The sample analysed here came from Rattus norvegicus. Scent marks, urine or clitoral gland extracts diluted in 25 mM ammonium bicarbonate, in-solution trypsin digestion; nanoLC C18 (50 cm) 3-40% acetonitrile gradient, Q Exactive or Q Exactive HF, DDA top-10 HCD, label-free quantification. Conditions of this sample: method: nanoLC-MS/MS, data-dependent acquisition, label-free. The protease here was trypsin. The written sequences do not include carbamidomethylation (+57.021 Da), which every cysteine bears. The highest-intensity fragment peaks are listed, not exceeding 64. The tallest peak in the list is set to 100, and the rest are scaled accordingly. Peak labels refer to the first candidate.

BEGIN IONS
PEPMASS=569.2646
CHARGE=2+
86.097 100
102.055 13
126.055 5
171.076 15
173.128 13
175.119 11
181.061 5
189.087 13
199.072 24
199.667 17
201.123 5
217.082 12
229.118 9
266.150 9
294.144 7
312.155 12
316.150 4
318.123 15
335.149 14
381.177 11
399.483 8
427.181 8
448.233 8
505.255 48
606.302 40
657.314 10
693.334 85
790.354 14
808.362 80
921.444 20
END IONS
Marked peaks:
Imm-L/I	86.097
a(1)	102.055
SL-CO internal	173.128
y(1)	175.119
a(2)	189.087
b(2)-H2O	199.072
SL internal	201.123
b(2)	217.082
LD internal	229.118
b(3)-H2O	312.155
SLD internal	316.150
y(2)-NH3	318.123
y(2)	335.149
b(4)-H2O	427.181
y(3)	448.233
y(4)	505.255
y(5)	606.302
y(6)	693.334
y(7)-H2O	790.354
y(7)	808.362
y(8)	921.444
Peptide: ESLDSTGLCR (99%)
Calculated mass: 1136.5132 Da
Explained intensity: 86%
Specificity: one end was not made by the enzyme